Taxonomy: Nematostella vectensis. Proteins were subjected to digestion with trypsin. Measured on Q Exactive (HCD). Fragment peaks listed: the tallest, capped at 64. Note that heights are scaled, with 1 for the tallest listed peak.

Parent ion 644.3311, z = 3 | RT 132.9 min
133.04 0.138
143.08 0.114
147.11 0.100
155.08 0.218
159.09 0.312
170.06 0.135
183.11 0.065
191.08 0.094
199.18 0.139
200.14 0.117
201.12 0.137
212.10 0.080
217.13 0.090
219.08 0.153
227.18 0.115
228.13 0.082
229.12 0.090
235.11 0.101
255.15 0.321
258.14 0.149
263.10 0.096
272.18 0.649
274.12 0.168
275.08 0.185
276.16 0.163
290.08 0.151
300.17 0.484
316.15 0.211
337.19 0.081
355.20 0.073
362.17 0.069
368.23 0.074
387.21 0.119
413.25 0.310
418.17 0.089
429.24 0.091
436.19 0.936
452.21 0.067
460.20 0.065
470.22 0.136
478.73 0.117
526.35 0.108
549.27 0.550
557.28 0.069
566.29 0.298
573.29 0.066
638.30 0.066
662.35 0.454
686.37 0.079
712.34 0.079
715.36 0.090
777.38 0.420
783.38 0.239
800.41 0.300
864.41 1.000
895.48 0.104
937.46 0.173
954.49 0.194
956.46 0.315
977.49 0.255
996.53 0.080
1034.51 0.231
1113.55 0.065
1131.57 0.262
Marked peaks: 147.11 y1 +K, 276.16 y2 +E, 436.19 y3 +C(+57.02), 549.27 y4 +I, 662.35 y5 +L, 777.38 y6 +D, 864.41 y7 +S, 977.49 y8 +L, 1034.51 y9 +G, 1131.57 y10 +P, 566.29 y10++, 300.17 b2 +WL, 413.25 b3 +L, 686.37 b5 +LC(+57.02), 800.41 b6 +N, 954.49 b8 +PG, 258.14 y2-H2O, 418.17 y3-H2O, 1113.55 y10-H2O, 557.28 y10-H2O++, 783.38 b6-NH3, 937.46 b8-NH3, 272.18 a2, 155.08 internal PG, 183.11 internal LS-H2O, 199.18 internal LL-CO, 201.12 internal LS, 212.10 internal NP, 227.18 internal LL, 229.12 internal DL, 274.12 internal LC(+57.02), 275.08 internal C(+57.02)N, 290.08 internal C(+57.02)E, 316.15 internal LSD, 355.20 internal PGLS, 387.21 internal LLC(+57.02), 429.24 internal LSDL, 470.22 internal PGLSD, 133.04 imm C(cam), 159.09 imm W
Matches:
#1 WLLLC(+57.02)NPGLSDLIC(+57.02)EK (confident, 99%)
Explained intensity: 79%
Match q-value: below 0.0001
Protein: Alpha-1,4 glucan phosphorylase (NEMVEDRAFT_v1g246875, A7SR65)
Position in protein: 478-493
Protein's organism: Nematostella vectensis
Order not shown by the fragments: W1-L2, L4-C5